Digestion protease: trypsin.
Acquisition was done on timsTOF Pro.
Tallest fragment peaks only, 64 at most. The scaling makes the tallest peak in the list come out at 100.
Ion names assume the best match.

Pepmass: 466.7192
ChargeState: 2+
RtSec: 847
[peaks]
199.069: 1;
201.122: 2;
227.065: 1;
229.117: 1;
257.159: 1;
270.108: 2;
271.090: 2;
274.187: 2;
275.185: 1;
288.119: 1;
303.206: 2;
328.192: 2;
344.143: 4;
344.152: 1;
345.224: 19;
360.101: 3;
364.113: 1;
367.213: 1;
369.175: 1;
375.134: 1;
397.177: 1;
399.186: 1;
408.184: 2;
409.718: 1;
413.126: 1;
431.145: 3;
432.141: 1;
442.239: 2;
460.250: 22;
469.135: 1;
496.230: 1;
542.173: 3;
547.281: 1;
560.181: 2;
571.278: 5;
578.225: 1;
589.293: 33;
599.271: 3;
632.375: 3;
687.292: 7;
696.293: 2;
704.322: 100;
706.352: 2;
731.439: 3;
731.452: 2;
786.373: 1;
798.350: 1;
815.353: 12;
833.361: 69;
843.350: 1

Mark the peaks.
y2 +VR (274.187); y3 +A (345.224); y4 +D (460.250); y5 +E (589.293); y6 +D (704.322); y7 +E (833.361); b2 +VE (229.117); b3 +D (344.143); y2-17 (257.159); y3-17 (328.192); y4-18 (442.239); y5-18 (571.278); y6-17 (687.292); y6-17^2 (344.152); y7-18 (815.353); y7-18^2 (408.184); a2 (201.122); int. DED (360.101)

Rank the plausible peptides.
* VEDEDAVR 99%